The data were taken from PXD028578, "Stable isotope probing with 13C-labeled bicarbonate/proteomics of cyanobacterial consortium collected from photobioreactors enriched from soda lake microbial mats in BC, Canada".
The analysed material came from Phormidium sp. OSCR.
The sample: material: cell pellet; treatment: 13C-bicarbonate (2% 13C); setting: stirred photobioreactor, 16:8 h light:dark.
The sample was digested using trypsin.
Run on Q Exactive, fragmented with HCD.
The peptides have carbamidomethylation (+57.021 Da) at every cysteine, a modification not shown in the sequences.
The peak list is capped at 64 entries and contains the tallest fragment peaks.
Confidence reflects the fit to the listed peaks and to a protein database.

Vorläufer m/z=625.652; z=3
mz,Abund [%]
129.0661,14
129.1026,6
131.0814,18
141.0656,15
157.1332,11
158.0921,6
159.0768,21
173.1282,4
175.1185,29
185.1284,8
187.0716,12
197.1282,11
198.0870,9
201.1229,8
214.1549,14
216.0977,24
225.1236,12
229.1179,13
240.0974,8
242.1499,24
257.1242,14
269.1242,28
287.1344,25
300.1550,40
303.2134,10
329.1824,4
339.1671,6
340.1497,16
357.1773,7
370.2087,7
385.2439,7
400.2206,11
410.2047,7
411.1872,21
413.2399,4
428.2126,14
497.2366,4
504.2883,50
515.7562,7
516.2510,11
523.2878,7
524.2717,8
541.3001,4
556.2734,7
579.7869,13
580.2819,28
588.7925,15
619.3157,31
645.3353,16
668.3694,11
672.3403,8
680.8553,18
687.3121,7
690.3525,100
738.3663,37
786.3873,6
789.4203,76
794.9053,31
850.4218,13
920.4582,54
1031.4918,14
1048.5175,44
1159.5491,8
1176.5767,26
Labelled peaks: 175.1185 (y1), 303.2134 (y2), 504.2883 (y4), 619.3157 (y5), 690.3525 (y6), 789.4203 (y7), 920.4582 (y8), 1048.5175 (y9), 1176.5767 (y10), 588.7925 (y10^2), 645.3353 (y11^2), 680.8553 (y12^2), 738.3663 (y13^2), 794.9053 (y14^2), 159.0768 (b2), 287.1344 (b3), 400.2206 (b4), 158.0921 (y1-17), 672.3403 (y6-18), 1031.4918 (y9-17), 515.7562 (y9-18^2), 516.2510 (y9-17^2), 1159.5491 (y10-17), 579.7869 (y10-18^2), 580.2819 (y10-17^2), 786.3873 (y14-17^2), 850.4218 (y15-17^2), 141.0656 (b2-18), 269.1242 (b3-18), 497.2366 (b5-18), 131.0814 (a2), 157.1332 (int AL-28), 185.1284 (int AL), 187.0716 (int DA), 198.0870 (int SQ-18), 201.1229 (int LD-28), 214.1549 (int QL-28), 216.0977 (int SQ), 229.1179 (int LD), 242.1499 (int QL), 257.1242 (int QQ), 300.1550 (int LDA), 329.1824 (int SQL), 357.1773 (int QLD), 370.2087 (int LQQ), 413.2399 (int LDAL), 428.2126 (int QLDA)
Best hit: ASQLDALQQMVADSNKR
Reliability: confident
Modifications: none | Calculated monoisotopic mass: 1873.9316 Da | Share of listed intensity explained: 86% | Backbone bonds with an ion: 14 of 16 | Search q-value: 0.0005